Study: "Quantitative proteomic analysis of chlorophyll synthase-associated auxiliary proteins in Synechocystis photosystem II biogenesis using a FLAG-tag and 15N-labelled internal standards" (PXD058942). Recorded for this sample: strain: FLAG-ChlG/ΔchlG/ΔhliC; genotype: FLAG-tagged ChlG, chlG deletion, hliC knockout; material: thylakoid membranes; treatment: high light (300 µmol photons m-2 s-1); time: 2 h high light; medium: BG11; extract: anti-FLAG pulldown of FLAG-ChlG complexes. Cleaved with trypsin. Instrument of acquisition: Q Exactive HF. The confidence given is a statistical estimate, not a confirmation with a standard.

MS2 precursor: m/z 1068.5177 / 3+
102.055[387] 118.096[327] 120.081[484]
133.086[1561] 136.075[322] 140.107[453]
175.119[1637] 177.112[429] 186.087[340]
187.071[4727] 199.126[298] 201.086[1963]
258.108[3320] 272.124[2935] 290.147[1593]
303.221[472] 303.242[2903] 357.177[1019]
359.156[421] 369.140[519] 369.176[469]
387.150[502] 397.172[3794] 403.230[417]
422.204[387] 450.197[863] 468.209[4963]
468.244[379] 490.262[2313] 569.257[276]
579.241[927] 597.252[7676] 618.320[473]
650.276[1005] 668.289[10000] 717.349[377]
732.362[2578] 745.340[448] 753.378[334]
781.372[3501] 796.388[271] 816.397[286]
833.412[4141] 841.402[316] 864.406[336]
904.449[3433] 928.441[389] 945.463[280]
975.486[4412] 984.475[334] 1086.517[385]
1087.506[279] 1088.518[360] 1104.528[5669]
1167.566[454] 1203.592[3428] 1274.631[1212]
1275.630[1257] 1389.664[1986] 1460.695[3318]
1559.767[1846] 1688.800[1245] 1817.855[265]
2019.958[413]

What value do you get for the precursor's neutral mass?
Neutral mass: 3202.531 Da; formula: (m/z − 1.00728) × 3.

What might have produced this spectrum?
[Gln->pyro-Glu]-QVGEAEAIFGTVTTQEVADAVEAATNQSLDR - very strong

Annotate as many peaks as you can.
102.055 [immonium E], 120.081 [immonium F], 175.119 [y1], 187.071 [int(GE)], 201.086 [int(EA)], 258.108 [int(QE)], 272.124 [int(AEA)], 290.147 [y2], 357.177 [int(QEV)], 359.156 [int(TQE)], 369.176 [a4], 387.150 [int(GEAE)], 397.172 [b4], 403.230 [y3], 450.197 [b5-H2O], 468.209 [b5], 490.262 [y4], 569.257 [a6], 579.241 [b6-H2O], 597.252 [b6], 618.320 [y5], 650.276 [b7-H2O], 668.289 [b7], 732.362 [y6], 753.378 [a8], 781.372 [b8], 833.412 [y7], 904.449 [y8], 928.441 [b9], 975.486 [y9], 1086.517 [b11], 1087.506 [y10-NH3], 1088.518 [y10-NH3 M+1], 1104.528 [y10], 1167.566 [b12-H2O], 1203.592 [y11], 1274.631 [y12], 1275.630 [y12 M+1], 1389.664 [y13], 1460.695 [y14], 1559.767 [y15], 1688.800 [y16]

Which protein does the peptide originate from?
Large ribosomal subunit protein bL9 (rplI, P42352), residues 87 to 117.

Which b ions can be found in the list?
b4, b5, b6, b7, b8, b9 and b11.